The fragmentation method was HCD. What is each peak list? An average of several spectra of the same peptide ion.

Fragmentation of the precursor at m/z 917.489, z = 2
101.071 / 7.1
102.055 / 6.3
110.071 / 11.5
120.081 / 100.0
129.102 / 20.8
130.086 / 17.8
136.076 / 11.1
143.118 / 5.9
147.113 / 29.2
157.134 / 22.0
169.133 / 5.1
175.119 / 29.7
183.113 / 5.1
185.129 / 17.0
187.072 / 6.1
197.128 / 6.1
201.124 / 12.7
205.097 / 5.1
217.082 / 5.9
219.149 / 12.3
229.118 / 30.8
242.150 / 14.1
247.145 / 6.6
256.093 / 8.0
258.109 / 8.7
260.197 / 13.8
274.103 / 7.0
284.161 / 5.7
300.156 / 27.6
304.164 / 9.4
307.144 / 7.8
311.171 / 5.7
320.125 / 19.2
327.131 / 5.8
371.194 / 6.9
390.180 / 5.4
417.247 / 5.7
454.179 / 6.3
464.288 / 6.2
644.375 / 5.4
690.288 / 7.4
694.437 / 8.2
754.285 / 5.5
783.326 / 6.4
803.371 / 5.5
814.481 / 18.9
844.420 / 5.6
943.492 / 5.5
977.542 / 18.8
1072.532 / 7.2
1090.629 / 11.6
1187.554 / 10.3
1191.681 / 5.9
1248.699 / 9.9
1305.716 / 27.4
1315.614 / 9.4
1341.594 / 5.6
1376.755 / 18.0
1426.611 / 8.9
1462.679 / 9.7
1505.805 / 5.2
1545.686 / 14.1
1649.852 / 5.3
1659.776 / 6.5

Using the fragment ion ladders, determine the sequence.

The precursor at m/z 917.489 with charge 2+ has a neutral mass of 1832.963 Da.

y ladder, starting at 19.018 for water plus a proton, read from the C-terminus:
y1 175.119: +156.101 = R
y2 304.164: +129.045 = E
y3 417.247: +113.083 = L/I
y5 644.375: +227.128 = a mass that would fit A + R, or L/I + N, or Q + V
y7 814.481: +170.106 = a mass that would fit A + V, or G + L/I
y8 977.542: +163.061 = Y
y9 1090.629: +113.087 = L/I
y10 1191.681: +101.052 = T
y11 1248.699: +57.018 = G
y12 1305.716: +57.017 = G
y13 1376.755: +71.039 = A
y14 1505.805: +129.050 = E
y16 1649.852: +144.047 = a mass that would fit G + S
The whole peptide (MH+) lies 184.12 above the last y ion, matching a mass that would fit A + L/I

The b-ion series, read from the N-terminus, with a start of 1.007 (one proton):
b2 185.129: +184.122 = a mass that would fit A + L/I
b3 242.150: +57.021 = G

Across the two ladders, b 242.150 to the complement of y 1505.805: 87.02 = S

Reading, N- to C-terminus: [184.122 Da]GSEAGGTLY[170.106 Da][227.128 Da]LER (unresolved stretches are given as masses). L = Leu or Ile.

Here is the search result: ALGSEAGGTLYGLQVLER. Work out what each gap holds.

AL accounts for the 184.122 gap (calc. 184.121).
GL accounts for the 170.106 gap (calc. 170.106).
QV accounts for the 227.128 gap (calc. 227.127).
The peptide's calculated mass is 1832.963 Da.

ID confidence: 99%
Ion assignments: y1 175.119, y2 304.164, y3 417.247, y5 644.375, y7 814.481, y8 977.542, y9 1090.629, y10 1191.681, y11 1248.699, y12 1305.716, y13 1376.755, y14 1505.805, y16 1649.852, b2 185.129, b3 242.150, b4-H2O 311.171, a2 157.134, internal-GSE-H2O 256.093, internal-EAG 258.109, internal-GSE 274.103, immonium Q 101.071, immonium E 102.055, immonium Y 136.076